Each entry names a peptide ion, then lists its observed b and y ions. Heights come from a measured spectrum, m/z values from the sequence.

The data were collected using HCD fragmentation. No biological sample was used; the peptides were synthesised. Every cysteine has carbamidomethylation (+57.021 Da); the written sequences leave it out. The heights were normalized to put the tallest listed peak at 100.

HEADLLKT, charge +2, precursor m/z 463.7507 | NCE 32
120.066 <8> <y1>
248.160 <36> <y2>
267.109 <40> <b2>
338.146 <8> <b3>
361.245 <3> <y3>
453.173 <55> <b4>
474.329 <3> <y4>
566.257 <100> <b5>
660.393 <5> <y6>
679.341 <66> <b6>
789.435 <6> <y7>
807.436 <1> <b7>

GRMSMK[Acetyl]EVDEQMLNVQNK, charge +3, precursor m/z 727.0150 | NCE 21
147.113 <21> <y1>
261.156 <24> <y2>
389.214 <45> <y3>
431.699 <21> <b7^2>
432.202 <16> <b4>
481.233 <46> <b8^2>
488.283 <41> <y4>
538.747 <43> <b9^2>
563.243 <14> <b5>
602.326 <100> <y5>
667.297 <85> <b11^2>
715.410 <92> <y6>
732.818 <70> <b12^2>
733.348 <77> <b6>
789.360 <19> <b13^2>
846.450 <95> <y7>
862.391 <64> <b7>
895.915 <48> <b15^2>
961.459 <47> <b8>
974.509 <44> <y8>
1076.486 <19> <b9>
1103.551 <19> <y9>
1218.578 <24> <y10>

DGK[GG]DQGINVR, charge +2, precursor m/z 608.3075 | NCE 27
175.119 <14> <y1>
274.187 <9> <y2>
388.230 <35> <y3>
415.194 <47> <b3>
501.314 <8> <y4>
522.283 <30> <y8^2>
530.221 <15> <b4>
550.794 <33> <y9^2>
558.336 <52> <y5>
658.279 <9> <b5>
686.394 <39> <y6>
715.301 <2> <b6>
801.421 <100> <y7>
828.385 <11> <b7>
942.428 <3> <b8>
1041.496 <7> <b9>

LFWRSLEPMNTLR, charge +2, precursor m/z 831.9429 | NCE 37
175.119 <69> <y1>
261.160 <18> <b2>
288.203 <14> <y2>
389.251 <5> <y3>
503.294 <6> <y4>
515.279 <11> <b8^2>
603.340 <17> <b4>
608.827 <5> <y10^2>
634.334 <5> <y5>
690.372 <8> <b5>
701.867 <8> <y11^2>
731.387 <100> <y6>
803.456 <8> <b6>
860.429 <26> <y7>
932.499 <69> <b7>
973.514 <21> <y8>
1060.546 <66> <y9>
1160.592 <17> <b9>
1274.635 <11> <b10>
1375.683 <6> <b11>
1488.767 <5> <b12>

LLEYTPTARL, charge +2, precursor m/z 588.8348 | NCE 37
132.102 <2> <y1>
227.175 <53> <b2>
279.174 <11> <y5^2>
288.203 <4> <y2>
329.698 <1> <y6^2>
356.218 <12> <b3>
359.240 <4> <y3>
460.288 <8> <y4>
557.341 <100> <y5>
658.388 <44> <y6>
821.452 <72> <y7>
950.494 <99> <y8>
1045.568 <1> <b9>
1063.578 <14> <y9>

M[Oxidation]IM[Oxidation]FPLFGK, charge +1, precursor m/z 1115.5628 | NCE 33
204.134 <3> <y2>
261.127 <13> <b2>
351.203 <25> <y3>
408.162 <32> <b3>
464.287 <4> <y4>
555.231 <12> <b4>
561.340 <100> <y5>
708.408 <28> <y6>
765.367 <6> <b6>
855.443 <10> <y7>
912.436 <3> <b7>
968.527 <2> <y8>

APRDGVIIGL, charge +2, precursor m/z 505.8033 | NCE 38
132.102 <29> <y1>
189.123 <37> <y2>
298.661 <1> <b6^2>
302.207 <5> <y3>
325.198 <3> <b3>
440.225 <4> <b4>
497.247 <5> <b5>
596.315 <70> <b6>
709.399 <100> <b7>
822.483 <13> <b8>
879.505 <9> <b9>

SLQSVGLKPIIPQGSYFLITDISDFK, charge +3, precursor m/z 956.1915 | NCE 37
147.113 <28> <y1>
201.123 <49> <b2>
294.181 <100> <y2>
329.182 <31> <b3>
409.208 <35> <y3>
416.214 <22> <b4>
496.240 <71> <y4>
572.304 <22> <b6>
609.324 <57> <y5>
685.388 <25> <b7>
724.351 <39> <y6>
813.483 <5> <b8>
825.399 <90> <y7>
865.935 <4> <y15^2>
910.536 <11> <b9>
938.483 <68> <y8>
1023.620 <17> <b10>
1051.567 <46> <y9>
1136.704 <48> <b11>
1198.635 <35> <y10>
1361.699 <7> <y11>
1448.731 <2> <y12>
1505.752 <16> <y13>
1633.811 <3> <y14>
1730.864 <13> <y15>

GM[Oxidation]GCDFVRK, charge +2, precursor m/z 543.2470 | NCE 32
147.113 <9> <y1>
205.064 <22> <b2>
262.086 <6> <b3>
275.179 <1> <y4^2>
303.214 <17> <y2>
402.282 <10> <y3>
412.708 <7> <y6^2>
422.116 <2> <b4>
441.219 <37> <y7^2>
514.736 <14> <y8^2>
537.143 <2> <b5>
549.351 <28> <y4>
664.378 <27> <y5>
684.212 <1> <b6>
824.408 <15> <y6>
881.430 <100> <y7>
939.381 <2> <b8>

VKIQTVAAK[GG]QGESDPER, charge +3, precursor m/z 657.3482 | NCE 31
175.119 <11> <y1>
228.171 <28> <b2>
304.162 <1> <y2>
341.255 <13> <b3>
401.214 <95> <y3>
459.202 <4> <y8^2>
469.313 <7> <b4>
516.241 <8> <y4>
527.324 <7> <b9^2>
570.361 <7> <b5>
580.271 <15> <y9^2>
591.354 <6> <b10^2>
603.273 <31> <y5>
615.789 <12> <y10^2>
619.864 <2> <b11^2>
651.308 <15> <y11^2>
669.429 <13> <b6>
684.386 <1> <b12^2>
700.842 <6> <y12^2>
732.316 <18> <y6>
740.466 <11> <b7>
751.366 <9> <y13^2>
785.415 <4> <b14^2>
789.337 <100> <y7>
811.504 <16> <b8>
815.395 <12> <y14^2>
871.937 <13> <y15^2>
917.396 <46> <y8>
935.984 <2> <y16^2>
1053.641 <6> <b9>
1159.534 <7> <y9>
1230.571 <7> <y10>
1301.608 <8> <y11>
1400.676 <1> <y12>
1501.724 <2> <y13>

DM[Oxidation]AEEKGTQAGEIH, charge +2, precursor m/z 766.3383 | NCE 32
156.077 <100> <y1>
263.070 <24> <b2>
269.161 <29> <y2>
334.107 <15> <b3>
398.203 <3> <y3>
455.225 <10> <y4>
463.149 <10> <b4>
470.746 <3> <y9^2>
526.262 <12> <y5>
535.267 <3> <y10^2>
539.229 <1> <b10^2>
567.740 <2> <b11^2>
592.192 <5> <b5>
599.789 <3> <y11^2>
632.262 <2> <b12^2>
635.307 <10> <y12^2>
654.321 <4> <y6>
708.825 <8> <y13^2>
720.287 <1> <b6>
755.368 <5> <y7>
777.308 <2> <b7>
812.390 <23> <y8>
878.356 <2> <b8>
940.485 <12> <y9>
1006.415 <2> <b9>
1069.527 <9> <y10>
1077.452 <2> <b10>
1134.473 <1> <b11>
1198.570 <4> <y11>
1263.516 <6> <b12>
1269.607 <4> <y12>
1376.600 <3> <b13>

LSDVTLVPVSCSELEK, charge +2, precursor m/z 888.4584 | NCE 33
147.113 <1> <y1>
201.123 <4> <b2>
276.155 <1> <y2>
316.150 <22> <b3>
389.239 <3> <y3>
415.219 <7> <b4>
516.266 <13> <b5>
518.282 <2> <y4>
524.753 <2> <y9^2>
605.314 <5> <y5>
629.350 <11> <b6>
728.419 <3> <b7>
765.345 <4> <y6>
852.377 <12> <y7>
951.445 <2> <y8>
1048.498 <100> <y9>
1147.566 <19> <y10>
1260.650 <7> <y11>
1361.698 <8> <y12>

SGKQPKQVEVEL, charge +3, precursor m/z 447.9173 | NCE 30
132.102 <100> <y1>
145.061 <6> <b2>
261.145 <5> <y2>
273.156 <17> <b3>
377.714 <9> <b7^2>
401.214 <43> <b4>
427.248 <24> <b8^2>
491.769 <59> <b9^2>
498.267 <2> <b5>
541.304 <27> <b10^2>
605.825 <11> <b11^2>
626.362 <5> <b6>
754.421 <6> <b7>
853.489 <7> <b8>
982.532 <18> <b9>
1081.600 <3> <b10>